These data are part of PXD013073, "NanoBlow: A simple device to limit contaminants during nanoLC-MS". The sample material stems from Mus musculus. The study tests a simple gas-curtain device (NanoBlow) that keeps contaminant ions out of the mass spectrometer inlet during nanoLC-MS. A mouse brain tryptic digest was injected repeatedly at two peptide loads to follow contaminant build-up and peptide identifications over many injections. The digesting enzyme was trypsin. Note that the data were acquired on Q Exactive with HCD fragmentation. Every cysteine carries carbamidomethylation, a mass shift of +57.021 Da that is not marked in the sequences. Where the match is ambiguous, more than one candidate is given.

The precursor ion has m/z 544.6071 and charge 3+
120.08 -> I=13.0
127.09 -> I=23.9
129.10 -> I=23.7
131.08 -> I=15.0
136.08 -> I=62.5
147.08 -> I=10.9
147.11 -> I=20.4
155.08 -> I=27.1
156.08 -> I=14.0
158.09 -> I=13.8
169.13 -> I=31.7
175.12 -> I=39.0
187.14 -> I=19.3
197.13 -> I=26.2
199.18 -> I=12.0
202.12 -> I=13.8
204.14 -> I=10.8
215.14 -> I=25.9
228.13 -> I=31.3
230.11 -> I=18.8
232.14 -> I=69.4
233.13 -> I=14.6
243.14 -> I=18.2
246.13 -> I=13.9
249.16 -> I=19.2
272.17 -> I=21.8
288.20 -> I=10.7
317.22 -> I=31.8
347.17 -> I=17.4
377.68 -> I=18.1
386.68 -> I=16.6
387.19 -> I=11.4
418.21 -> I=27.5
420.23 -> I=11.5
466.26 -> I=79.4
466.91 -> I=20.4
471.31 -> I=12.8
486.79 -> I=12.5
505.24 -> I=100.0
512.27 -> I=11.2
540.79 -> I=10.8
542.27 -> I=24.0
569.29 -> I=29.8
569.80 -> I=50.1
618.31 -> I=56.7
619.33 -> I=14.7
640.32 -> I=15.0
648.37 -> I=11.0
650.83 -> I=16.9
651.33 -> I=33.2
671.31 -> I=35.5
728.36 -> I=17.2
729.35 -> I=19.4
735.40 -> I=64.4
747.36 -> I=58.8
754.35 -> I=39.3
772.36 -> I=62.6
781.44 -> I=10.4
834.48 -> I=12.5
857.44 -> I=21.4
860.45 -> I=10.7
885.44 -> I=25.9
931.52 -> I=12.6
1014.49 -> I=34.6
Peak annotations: 175.12 y1+ +R, 232.14 y2+ +G, 347.17 y3+ +D, 418.21 y4+ +A, 505.24 y5+ +S, 747.36 y7+ +EL, 860.45 y8+ +L, 542.27 b5+, 671.31 b6+ +E, 772.36 b7+ +T, 386.68 b7++, 885.44 b8+ +L, 1014.49 b9+ +E, 729.35 b14++, 158.09 y1-NH3+, 754.35 b7-H2O+, 377.68 b7-H2O++, 857.44 a8+, 387.19 LSAD internal
Candidate peptides: {"RQEGAETLELSADGR": "confident"}
Monoisotopic mass: 1630.7911 Da; Error: +5.1 ppm; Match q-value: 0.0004; Protein's organism: Mus musculus